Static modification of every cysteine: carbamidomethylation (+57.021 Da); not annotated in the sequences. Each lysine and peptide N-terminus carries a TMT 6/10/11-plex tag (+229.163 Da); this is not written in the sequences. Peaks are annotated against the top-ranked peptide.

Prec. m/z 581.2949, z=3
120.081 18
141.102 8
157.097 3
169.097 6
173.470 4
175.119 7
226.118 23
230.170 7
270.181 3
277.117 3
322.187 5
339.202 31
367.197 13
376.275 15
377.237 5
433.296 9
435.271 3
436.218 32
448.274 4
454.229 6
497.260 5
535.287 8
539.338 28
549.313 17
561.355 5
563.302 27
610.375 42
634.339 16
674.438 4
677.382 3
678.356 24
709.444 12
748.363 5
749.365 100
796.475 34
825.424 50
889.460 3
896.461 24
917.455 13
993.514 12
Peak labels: 120.081 (Imm-F) | 141.102 (internal PA-CO) | 169.097 (internal PA) | 175.119 (y1) | 230.170 (tag ion) | 277.117 (internal FE) | 322.187 (y2) | 377.237 (b1) | 435.271 (y3) | 448.274 (b2) | 497.260 (y8²⁺) | 549.313 (y4) | 563.302 (b3) | 634.339 (b4) | 678.356 (y5) | 749.365 (b5) | 825.424 (y6) | 889.460 (a7) | 896.461 (y7) | 917.455 (b7) | 993.514 (y8)
Peptide candidates:
1. FADADPAFENLFR: 0.99
PTMs: only the fixed ones; Chemical formula: C78[13C]4H117N18[15N]O23; Monoisotopic mass: 1740.8674 Da; Matched intensity: 56%; Cleavages seen: 12 of 12; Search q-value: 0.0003; From protein: Putative recessive suppressor of secretory protein (CTHT_0073800, G0SHY3); Protein positions: 495-507; Precursor neutral mass: 1740.863 Da

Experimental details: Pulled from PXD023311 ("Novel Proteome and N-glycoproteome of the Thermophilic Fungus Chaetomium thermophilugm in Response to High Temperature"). Species: Thermochaetoides thermophila. The sample: strain: CGMCC 3.17990; material: mycelium; medium: CCM medium; time: 3 days growth; temperature: 30, 50 and 55 °C mixed in one TMT set; fraction: 18. Enzyme used for proteolysis: trypsin. The measurements used Q Exactive Plus as the mass spectrometer and HCD for fragmentation.